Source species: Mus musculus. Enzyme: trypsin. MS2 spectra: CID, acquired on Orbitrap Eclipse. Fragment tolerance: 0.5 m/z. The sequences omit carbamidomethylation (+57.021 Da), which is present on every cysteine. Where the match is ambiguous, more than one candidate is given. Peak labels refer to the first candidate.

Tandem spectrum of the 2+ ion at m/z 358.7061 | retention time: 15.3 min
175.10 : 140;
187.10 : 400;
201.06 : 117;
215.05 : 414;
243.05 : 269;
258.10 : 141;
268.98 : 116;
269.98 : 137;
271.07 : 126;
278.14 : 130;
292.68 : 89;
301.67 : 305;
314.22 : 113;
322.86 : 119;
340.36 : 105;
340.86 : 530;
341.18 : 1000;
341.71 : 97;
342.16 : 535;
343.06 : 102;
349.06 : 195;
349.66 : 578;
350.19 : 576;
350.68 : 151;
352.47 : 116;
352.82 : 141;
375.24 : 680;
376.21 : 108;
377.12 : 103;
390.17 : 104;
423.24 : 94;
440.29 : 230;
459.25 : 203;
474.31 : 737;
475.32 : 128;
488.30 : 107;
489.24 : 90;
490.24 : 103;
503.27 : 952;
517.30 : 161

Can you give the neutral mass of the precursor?
Computed: 715.398 Da. Method: (m/z − 1.00728) × 2.

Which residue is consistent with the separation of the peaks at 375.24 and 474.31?
It works out to 99.07, which fits valine (V) (residue mass 99.07).

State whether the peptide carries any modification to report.
The answer is no.

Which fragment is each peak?
mz,ion
175.10,y1
215.05,a3
243.05,b3
301.67,y5++
349.66,p-H2O++
375.24,y3
376.21,y3 M+1
474.31,y4
475.32,y4 M+1

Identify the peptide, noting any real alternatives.
GGQVSLR, 95%

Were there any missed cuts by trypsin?
None were missed.